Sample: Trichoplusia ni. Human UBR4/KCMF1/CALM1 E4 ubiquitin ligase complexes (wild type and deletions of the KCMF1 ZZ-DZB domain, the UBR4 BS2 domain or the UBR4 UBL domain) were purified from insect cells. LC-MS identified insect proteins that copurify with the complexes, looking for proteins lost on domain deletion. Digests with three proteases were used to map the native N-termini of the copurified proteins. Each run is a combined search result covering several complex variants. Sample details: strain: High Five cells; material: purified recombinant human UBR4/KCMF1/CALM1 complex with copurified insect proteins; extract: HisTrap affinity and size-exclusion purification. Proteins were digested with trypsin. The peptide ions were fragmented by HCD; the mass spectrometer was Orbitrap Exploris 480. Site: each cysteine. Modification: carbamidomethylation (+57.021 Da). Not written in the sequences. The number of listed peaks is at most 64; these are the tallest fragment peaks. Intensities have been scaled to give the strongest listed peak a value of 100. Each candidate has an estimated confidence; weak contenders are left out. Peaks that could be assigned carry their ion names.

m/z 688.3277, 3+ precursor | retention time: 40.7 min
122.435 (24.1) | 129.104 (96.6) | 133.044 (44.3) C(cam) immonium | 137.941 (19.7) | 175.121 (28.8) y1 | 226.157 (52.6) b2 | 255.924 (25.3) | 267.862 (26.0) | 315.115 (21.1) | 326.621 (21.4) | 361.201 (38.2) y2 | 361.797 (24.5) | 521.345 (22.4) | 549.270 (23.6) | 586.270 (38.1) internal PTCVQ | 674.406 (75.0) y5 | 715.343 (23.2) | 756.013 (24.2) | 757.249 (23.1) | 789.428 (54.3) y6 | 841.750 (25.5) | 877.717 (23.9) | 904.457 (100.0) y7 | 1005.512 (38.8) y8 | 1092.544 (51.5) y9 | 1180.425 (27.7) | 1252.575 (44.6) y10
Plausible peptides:
* PKPTCVQCSTDDSLLWR (prob. 99%)
Mods: only the fixed ones
Theoretical neutral mass: 2061.9612 Da
Explained intensity: 56%
Bonds covered: 9 of 16
Organism: Trichoplusia ni
Neutral mass: 2061.961 Da